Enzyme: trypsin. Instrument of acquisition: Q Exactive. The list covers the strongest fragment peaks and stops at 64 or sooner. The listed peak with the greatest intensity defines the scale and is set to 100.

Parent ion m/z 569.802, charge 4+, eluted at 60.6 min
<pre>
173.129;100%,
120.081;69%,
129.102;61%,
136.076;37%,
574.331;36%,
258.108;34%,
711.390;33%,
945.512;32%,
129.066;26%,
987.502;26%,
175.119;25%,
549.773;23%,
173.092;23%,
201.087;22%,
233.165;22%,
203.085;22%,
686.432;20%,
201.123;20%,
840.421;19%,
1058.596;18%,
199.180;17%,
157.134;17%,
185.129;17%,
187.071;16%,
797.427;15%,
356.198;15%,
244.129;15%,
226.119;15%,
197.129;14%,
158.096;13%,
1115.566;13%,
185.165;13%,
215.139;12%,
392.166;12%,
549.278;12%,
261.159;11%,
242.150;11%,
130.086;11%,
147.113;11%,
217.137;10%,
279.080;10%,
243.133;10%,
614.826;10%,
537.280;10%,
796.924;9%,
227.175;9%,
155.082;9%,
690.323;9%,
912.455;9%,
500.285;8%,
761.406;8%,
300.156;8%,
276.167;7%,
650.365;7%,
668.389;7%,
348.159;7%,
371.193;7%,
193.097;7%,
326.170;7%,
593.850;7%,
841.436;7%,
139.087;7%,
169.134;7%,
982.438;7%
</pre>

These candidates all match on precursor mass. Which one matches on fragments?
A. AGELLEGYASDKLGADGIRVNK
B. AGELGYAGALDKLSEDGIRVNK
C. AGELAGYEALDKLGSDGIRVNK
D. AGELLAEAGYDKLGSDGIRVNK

D, i.e. AGELLAEAGYDKLGSDGIRVNK. Tally of matched b and y ions: 6 for A, 6 for B, 9 for C and 11 for D.

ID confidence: almost certain, 99%
Assigned peaks: 129.07 b2, 129.10 y1-H2O, 130.09 y1-NH3, 136.08 immonium Y, 147.11 y1, 244.13 y2-NH3, 258.11 b3, 261.16 y2, 300.16 internal GEL, 371.19 b4, 593.85 y11²⁺, 686.43 y6, 761.41 y14²⁺, 796.92 y15²⁺, 797.43 y15²⁺ isotope, 945.51 y9, 1058.60 y10
Another precursor seems to contribute: SLM[Oxidation]MLQFEHGQITR (3+), giving 175.12 y1, 201.12 b2, 276.17 y2, 348.16 b3, 574.33 y5, 711.39 y6, 987.50 y8, 1115.57 y9